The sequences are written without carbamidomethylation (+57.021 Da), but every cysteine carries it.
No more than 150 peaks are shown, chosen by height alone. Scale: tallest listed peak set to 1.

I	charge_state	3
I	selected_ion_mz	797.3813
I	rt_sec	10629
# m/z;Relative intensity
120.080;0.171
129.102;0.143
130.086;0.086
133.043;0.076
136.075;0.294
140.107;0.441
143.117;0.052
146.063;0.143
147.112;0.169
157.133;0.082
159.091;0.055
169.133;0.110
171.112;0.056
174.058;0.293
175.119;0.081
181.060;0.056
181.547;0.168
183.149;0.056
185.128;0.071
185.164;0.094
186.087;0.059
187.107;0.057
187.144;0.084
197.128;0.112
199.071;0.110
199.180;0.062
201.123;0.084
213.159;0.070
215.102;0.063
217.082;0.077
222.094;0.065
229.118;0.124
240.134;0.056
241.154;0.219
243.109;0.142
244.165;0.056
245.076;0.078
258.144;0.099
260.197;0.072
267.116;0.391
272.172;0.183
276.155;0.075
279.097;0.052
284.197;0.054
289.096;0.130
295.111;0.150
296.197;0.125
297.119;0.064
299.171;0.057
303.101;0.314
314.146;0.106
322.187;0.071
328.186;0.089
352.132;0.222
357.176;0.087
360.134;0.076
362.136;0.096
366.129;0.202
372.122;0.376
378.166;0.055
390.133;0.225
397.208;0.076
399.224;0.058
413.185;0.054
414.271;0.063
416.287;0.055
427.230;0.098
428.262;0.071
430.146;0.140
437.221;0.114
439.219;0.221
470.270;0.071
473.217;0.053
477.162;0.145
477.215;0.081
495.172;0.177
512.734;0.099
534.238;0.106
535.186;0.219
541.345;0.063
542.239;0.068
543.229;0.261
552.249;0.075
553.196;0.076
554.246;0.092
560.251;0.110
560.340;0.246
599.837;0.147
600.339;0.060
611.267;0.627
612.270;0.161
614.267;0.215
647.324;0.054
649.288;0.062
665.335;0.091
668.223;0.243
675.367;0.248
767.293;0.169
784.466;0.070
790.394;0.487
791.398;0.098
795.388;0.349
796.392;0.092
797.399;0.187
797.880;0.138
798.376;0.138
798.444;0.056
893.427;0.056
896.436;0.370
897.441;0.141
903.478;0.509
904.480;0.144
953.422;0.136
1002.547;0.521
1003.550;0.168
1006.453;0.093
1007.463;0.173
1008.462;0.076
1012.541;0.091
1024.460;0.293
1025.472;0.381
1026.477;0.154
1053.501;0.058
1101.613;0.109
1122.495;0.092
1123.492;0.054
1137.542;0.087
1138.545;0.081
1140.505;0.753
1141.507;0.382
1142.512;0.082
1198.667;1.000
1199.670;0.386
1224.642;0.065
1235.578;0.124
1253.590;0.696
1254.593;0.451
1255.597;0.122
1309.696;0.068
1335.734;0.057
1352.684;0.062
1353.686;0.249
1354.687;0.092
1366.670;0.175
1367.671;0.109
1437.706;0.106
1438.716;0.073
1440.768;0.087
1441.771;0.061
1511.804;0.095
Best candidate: MYGISLCQAILDETK[Propionyl]GDYEK
Chance of being right: 90%
PTMs: propionylation on K15; Monoisotopic mass: 2389.1182 Da; Precursor error: +1.6 ppm; Intensity explained: 38%; Cleavages seen: 16 of 19; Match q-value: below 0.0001; Order not shown by the fragments: M1-Y2, I4-S5, C7-Q8
Peak assignments:
ion	m/z
y_1-H2O	129.102
y_1-NH3	130.086
imm C(cam)	133.043
imm Y	136.075
y_1	147.112
y_2-H2O	258.144
a_2	267.116
y_2	276.155
b_2	295.111
b_3	352.132
int(K[Propionyl]GD)	357.176
int(CQA)	360.134
y_3	439.219
int(LCQA)	473.217
b_5-H2O	534.238
b_5	552.249
y_4	554.246
y_5	611.267
y_5 M+1	612.270
b_6-H2O	647.324
b_6	665.335
y_6	795.388
y_6 M+1	796.392
y_7	896.436
y_7 M+1	897.441
b_8	953.422
b_9-H2O	1006.453
y_8-H2O	1007.463
y_8-H2O M+1	1008.462
b_9	1024.460
y_8	1025.472
y_8 M+1	1026.477
b_10	1137.542
b_10 M+1	1138.545
y_9	1140.505
y_9 M+1	1141.507
y_9 M+2	1142.512
y_10-H2O	1235.578
y_10	1253.590
y_10 M+1	1254.593
y_10 M+2	1255.597
y_11	1366.670
y_11 M+1	1367.671
y_12	1437.706
y_12 M+1	1438.716

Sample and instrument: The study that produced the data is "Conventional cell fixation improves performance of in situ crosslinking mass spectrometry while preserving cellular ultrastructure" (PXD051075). Species listed for the study: Escherichia coli and Homo sapiens. Proteolysis was carried out with trypsin. Spectra were acquired by HCD fragmentation; the instrument was Orbitrap Eclipse.